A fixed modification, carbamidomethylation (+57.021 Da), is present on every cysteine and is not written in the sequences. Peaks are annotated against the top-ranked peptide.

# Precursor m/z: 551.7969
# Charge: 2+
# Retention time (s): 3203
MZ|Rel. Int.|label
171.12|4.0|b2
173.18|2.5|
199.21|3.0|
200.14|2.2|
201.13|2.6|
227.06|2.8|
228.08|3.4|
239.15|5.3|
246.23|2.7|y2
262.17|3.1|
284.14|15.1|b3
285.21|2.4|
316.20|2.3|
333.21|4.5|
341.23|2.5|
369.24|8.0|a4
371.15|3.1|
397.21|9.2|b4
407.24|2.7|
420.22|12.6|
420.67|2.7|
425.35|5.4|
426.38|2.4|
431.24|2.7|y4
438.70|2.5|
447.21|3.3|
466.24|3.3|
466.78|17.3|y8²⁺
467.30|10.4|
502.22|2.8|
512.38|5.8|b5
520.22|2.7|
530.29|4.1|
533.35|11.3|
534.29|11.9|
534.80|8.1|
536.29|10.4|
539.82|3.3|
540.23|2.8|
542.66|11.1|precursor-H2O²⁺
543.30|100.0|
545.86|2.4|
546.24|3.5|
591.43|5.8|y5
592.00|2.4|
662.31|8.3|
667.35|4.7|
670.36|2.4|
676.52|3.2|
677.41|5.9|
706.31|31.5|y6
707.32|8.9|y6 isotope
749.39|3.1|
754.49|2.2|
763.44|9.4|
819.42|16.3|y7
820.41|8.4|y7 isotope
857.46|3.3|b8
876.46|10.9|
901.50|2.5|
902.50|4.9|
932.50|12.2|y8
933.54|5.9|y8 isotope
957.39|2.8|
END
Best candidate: VALIDCGQVK
Confidence: almost certain, 99%
Other possibilities: nothing close
PTMs: only the fixed ones | Calculated monoisotopic mass: 1101.5852 Da | Intensity explained: 35% | Bond coverage: 6 of 9 | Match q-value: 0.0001 | From protein: Protein kinase domain-containing protein (AB1Y20_004822, A0AB34IY53) | Location: 387-396 | Order not fixed by the main ion series: V1-A2, G7-Q8, V9-K10

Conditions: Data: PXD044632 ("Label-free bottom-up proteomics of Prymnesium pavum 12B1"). The origin of the sample is Prymnesium parvum. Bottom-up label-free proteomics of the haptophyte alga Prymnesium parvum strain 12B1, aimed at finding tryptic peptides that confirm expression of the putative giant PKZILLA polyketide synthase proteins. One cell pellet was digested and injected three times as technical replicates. Experimental condition: strain: 12B1; material: lyophilized cell pellet; extract: tryptic peptides (urea/SDS lysate). Proteolysis: trypsin. For these measurements the instrument was Orbitrap Fusion and fragmentation was done by CID. MS2 resolution: low (0.5 m/z tolerance).